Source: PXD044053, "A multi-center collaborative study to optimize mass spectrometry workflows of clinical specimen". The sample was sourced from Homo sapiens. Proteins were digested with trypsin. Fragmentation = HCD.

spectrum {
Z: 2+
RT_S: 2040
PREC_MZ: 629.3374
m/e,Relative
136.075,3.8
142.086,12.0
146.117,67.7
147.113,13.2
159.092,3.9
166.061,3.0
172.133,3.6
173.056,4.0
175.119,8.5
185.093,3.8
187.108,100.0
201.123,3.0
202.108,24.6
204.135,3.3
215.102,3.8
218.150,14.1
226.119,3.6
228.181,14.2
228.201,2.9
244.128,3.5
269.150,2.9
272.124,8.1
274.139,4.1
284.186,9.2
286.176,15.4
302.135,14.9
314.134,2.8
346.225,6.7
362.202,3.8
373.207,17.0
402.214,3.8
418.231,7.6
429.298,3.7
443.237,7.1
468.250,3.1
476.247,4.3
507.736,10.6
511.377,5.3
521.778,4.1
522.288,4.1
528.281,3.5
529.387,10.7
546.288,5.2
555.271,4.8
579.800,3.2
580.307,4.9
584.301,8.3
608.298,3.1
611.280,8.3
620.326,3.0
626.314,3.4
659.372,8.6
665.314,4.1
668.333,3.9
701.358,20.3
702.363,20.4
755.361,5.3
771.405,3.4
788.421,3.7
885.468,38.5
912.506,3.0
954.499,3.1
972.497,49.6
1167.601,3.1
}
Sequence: VK(cm)SPELQAEAK
Conf.: moderate
Assigned peaks: {"y1": 147.113, "y2-NH3": 201.123, "y2": 218.150, "b2-NH3": 269.150, "int(AEA)": 272.124, "b2": 286.176, "int(SPE)": 314.134, "b3": 373.207, "y4": 418.231, "y8++": 443.237, "y5-H2O": 528.281, "y5": 546.288, "y10++": 579.800, "parent-H2O++": 620.326, "y6": 659.372, "y7": 788.421, "y8": 885.468, "y9": 972.497}